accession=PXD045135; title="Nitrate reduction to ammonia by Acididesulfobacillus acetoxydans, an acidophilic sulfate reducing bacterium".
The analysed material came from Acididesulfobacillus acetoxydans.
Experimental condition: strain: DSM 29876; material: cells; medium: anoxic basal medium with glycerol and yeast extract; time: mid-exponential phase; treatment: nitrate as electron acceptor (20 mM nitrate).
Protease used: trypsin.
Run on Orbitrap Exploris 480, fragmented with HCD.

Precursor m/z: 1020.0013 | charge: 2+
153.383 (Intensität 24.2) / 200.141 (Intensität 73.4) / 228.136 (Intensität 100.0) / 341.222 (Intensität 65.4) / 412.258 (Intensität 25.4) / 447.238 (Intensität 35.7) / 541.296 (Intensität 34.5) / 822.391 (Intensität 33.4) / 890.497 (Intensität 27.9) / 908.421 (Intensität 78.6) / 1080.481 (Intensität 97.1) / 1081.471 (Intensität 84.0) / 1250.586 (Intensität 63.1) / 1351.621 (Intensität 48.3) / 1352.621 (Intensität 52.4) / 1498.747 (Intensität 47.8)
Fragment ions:
447.238: y4
908.421: y8
1080.481: y10
1250.586: y12
1351.621: y13
228.136: b2
341.222: b3
412.258: b4
541.296: b5
200.141: a2
1352.621: y13 isotope
Putative IDs: {"NIIAEFTGLGDSPNYSQGR": "99%"}
Elemental formula: C88H135N25O31; Precursor mass error: +6.1 ppm; Intensity explained: 76%; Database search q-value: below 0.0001; Protein match: ATP synthase gamma chain (atpG, A0A8S0XUT9); Taxon: Acididesulfobacillus acetoxydans; Neutral mass: 2037.988 Da; Residues the ladder does not order: N1-I2, G8-L9, G10-D11, S12-Y15, S16-R19